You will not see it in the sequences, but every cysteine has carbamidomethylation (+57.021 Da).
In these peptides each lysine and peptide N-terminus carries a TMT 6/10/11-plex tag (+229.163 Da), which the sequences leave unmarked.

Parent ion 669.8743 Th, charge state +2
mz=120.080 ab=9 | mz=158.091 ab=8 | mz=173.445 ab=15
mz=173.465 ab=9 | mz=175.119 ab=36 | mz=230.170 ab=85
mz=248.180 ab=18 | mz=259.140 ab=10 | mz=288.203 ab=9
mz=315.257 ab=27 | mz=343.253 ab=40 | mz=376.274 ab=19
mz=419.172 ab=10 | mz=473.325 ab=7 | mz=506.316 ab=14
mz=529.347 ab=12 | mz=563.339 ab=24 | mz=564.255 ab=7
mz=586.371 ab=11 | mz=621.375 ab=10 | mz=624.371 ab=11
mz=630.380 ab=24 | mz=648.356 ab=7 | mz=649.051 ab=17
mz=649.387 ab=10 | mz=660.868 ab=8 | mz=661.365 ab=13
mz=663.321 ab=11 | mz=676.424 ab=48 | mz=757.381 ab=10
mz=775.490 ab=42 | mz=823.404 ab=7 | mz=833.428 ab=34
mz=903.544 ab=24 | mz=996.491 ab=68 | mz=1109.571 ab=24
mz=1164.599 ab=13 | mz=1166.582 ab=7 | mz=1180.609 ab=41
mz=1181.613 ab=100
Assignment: LYGLVQCTR, firm
Modifications: only the fixed ones
Precursor error: +0.9 ppm
Intensity explained: 56%
Source protein: Cysteine-rich repeat secretory protein 38 (CRRSP38, Q9LRJ9)
Residues: 196-204
Organism: Arabidopsis thaliana
Interpreted peaks:
mz=120.080 ab=9 ann=n/a | mz=158.091 ab=8 ann=y1-17 | mz=173.445 ab=15 ann=n/a
mz=173.465 ab=9 ann=n/a | mz=175.119 ab=36 ann=y1 | mz=230.170 ab=85 ann=whole tag
mz=248.180 ab=18 ann=n/a | mz=259.140 ab=10 ann=y2-17 | mz=288.203 ab=9 ann=n/a
mz=315.257 ab=27 ann=a1 | mz=343.253 ab=40 ann=b1 | mz=376.274 ab=19 ann=n/a
mz=419.172 ab=10 ann=y3-17 | mz=473.325 ab=7 ann=n/a | mz=506.316 ab=14 ann=b2
mz=529.347 ab=12 ann=n/a | mz=563.339 ab=24 ann=b3 | mz=564.255 ab=7 ann=y4
mz=586.371 ab=11 ann=n/a | mz=621.375 ab=10 ann=n/a | mz=624.371 ab=11 ann=n/a
mz=630.380 ab=24 ann=n/a | mz=648.356 ab=7 ann=n/a | mz=649.051 ab=17 ann=n/a
mz=649.387 ab=10 ann=n/a | mz=660.868 ab=8 ann=prec-18^2 | mz=661.365 ab=13 ann=prec-17^2
mz=663.321 ab=11 ann=y5 | mz=676.424 ab=48 ann=b4 | mz=757.381 ab=10 ann=n/a
mz=775.490 ab=42 ann=b5 | mz=823.404 ab=7 ann=n/a | mz=833.428 ab=34 ann=y7
mz=903.544 ab=24 ann=b6 | mz=996.491 ab=68 ann=y8 | mz=1109.571 ab=24 ann=n/a
mz=1164.599 ab=13 ann=n/a | mz=1166.582 ab=7 ann=n/a | mz=1180.609 ab=41 ann=n/a
mz=1181.613 ab=100 ann=n/a

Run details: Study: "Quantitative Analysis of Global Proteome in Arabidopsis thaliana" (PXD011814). Derived from Arabidopsis thaliana. Quantitative proteomics of Arabidopsis thaliana seedlings comparing the gr1 mutant with wild type. Samples were TMT 6-plex labelled, pooled and fractionated by high pH reverse-phase HPLC, so each run is one fraction of the mixed sample. The sample: material: seedling. The protease used was trypsin. Fragment spectra were generated by HCD and measured on Q Exactive.